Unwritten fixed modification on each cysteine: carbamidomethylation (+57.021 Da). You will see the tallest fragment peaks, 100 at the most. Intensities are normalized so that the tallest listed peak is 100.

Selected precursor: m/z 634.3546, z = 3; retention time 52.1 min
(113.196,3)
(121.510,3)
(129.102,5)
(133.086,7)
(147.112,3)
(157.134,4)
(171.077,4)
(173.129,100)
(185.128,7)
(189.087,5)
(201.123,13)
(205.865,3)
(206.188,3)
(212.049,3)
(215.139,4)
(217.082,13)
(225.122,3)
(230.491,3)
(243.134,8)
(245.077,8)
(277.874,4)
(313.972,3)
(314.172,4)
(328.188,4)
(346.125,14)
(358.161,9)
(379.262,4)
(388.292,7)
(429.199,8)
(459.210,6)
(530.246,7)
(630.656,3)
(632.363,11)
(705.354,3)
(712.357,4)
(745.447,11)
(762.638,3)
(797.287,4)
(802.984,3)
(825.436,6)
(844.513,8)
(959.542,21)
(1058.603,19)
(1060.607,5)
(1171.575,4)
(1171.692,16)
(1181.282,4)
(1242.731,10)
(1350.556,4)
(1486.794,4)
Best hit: SLTDELALVDVLEDKLK
Estimated confidence: 0.99
Lower-ranked matches: none found
Modifications: none; Calculated mass: 1900.0405 Da; Error: +0.8 ppm; Intensity explained: 79%; Bond coverage: 10 of 16; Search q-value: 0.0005
Ions assigned: 147.112 (y1) | 388.292 (y3) | 632.363 (y5) | 745.447 (y6) | 844.513 (y7) | 959.542 (y8) | 1058.603 (y9) | 1171.692 (y10) | 1242.731 (y11) | 201.123 (b2) | 129.102 (y1-H2O) | 712.357 (b7-H2O) | 825.436 (b8-H2O) | 173.129 (a2) | 157.134 (internal LA-CO) | 185.128 (internal LA) | 189.087 (internal TD-CO) | 215.139 (internal LT) | 217.082 (internal TD) | 225.122 (internal EL-H2O) | 243.134 (internal EL) | 245.077 (internal DE) | 314.172 (internal ELA) | 328.188 (internal LVD) | 346.125 (internal TDE) | 358.161 (internal DEL) | 429.199 (internal DELA) | 459.210 (internal LTDE)

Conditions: The digest was prepared with trypsin. Data were collected on Q Exactive.